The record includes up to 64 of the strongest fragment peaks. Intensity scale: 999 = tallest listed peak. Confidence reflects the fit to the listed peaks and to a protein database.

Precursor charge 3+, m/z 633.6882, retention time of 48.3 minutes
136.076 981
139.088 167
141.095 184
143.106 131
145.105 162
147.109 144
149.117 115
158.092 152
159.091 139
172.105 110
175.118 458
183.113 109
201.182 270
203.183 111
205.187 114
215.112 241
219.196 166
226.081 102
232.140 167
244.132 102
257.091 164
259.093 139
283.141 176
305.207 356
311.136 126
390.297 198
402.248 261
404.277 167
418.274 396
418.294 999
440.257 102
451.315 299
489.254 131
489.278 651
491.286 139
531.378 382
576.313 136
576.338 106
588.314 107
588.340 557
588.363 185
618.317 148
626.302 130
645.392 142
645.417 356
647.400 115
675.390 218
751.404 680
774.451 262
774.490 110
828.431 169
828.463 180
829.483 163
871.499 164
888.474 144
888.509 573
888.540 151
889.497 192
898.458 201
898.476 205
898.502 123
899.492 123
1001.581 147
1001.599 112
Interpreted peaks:
- 175.118: y1+
- 232.140: y2+
- 402.248: y4+
- 489.278: y5+
- 588.340: y6+
- 751.404: y7+
- 898.476: y8+
- 418.294: b1+
- 531.378: b2+
- 645.417: b3+
- 774.451: b4+
- 888.509: b5+
- 1001.599: b6+
- 158.092: y1-NH3+
- 215.112: y2-NH3+
- 871.499: b5-NH3+
- 390.297: a1+
- 283.141: internal-FY-CO
- 311.136: internal-FY
- 136.076: immonium Y
Assignment: [iTRAQ8plex]-ILNENLFYVSGIGR - 0.99
Theoretical neutral mass: 1898.0569 Da; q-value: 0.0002; Protein: SAM domain-containing protein (SAMD9L, A0ABI7WMZ1); Position in protein: 1014-1027; Protein's organism: Felis catus; Neutral mass: 1898.043 Da; Order not fixed by the main ion series: G11-I12

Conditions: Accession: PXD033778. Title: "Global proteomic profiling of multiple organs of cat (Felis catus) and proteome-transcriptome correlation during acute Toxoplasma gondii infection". This sample is of Felis catus origin. Recorded for this sample: time: 7 days post-infection. Digest: trypsin. The measurements were made on TripleTOF 5600.